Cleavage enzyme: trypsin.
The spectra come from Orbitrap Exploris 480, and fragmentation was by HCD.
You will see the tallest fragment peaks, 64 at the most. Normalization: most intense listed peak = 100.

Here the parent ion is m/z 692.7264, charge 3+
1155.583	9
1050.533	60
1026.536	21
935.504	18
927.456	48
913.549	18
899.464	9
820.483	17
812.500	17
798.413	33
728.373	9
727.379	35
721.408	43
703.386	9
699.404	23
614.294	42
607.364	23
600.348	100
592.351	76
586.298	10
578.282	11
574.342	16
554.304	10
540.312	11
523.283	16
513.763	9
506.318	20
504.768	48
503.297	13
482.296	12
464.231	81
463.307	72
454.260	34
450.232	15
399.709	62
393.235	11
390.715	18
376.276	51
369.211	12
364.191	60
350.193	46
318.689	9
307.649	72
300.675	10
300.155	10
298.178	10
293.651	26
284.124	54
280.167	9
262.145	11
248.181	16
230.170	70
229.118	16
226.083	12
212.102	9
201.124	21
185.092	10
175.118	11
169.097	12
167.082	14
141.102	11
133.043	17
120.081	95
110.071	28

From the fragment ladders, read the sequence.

With a charge of 3+, the precursor at m/z 692.7264 amounts to 2075.157 Da as a neutral molecule.

y ions: C-terminus first, starting mass water plus a proton (19.018):
y1 175.118: +156.100 = R
y 503.297: +328.179 = a stretch of undetermined residues
y 600.348: +97.051 = P
y 812.500: +212.152 = a gap (could be L/I + V, in either order)
y 913.549: +101.049 = T
Remaining mass between the last y ion and MH+: 1162.62 = a stretch of undetermined residues

Stepping through the b ions from the N-terminus, beginning from a proton (1.007):
b1 393.235: +392.228 = Y with the terminal +229.16
b2 506.318: +113.083 = L/I
b3 607.364: +101.046 = T
b4 721.408: +114.044 = N
b5 820.483: +99.075 = V
b6 935.504: +115.021 = D
b7 1050.533: +115.029 = D

b 1050.533 plus y 913.549 differs from the neutral mass plus two protons by 113.09 = L/I

Partial sequence: [+229.1629]-YLTNVDDLT<212.152>P<328.179>R. L = Leu or Ile.

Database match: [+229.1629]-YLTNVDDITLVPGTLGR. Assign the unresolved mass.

LV weighs 212.152, for the gap of 212.152.
GTLG weighs 328.175, for the gap of 328.179.
Calculated mass 2075.147 Da; observed 2075.157 Da.

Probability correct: 90%
Assigned peaks:
y6: 600.348
intact tag: 230.170
b7: 1050.533
b4: 721.408
b3: 607.364
b2: 506.318
b6: 935.504
y9: 913.549
y8: 812.500
b5: 820.483
y5: 503.297
int. PGTL: 369.211
b1: 393.235
y1: 175.118
y6^2: 300.675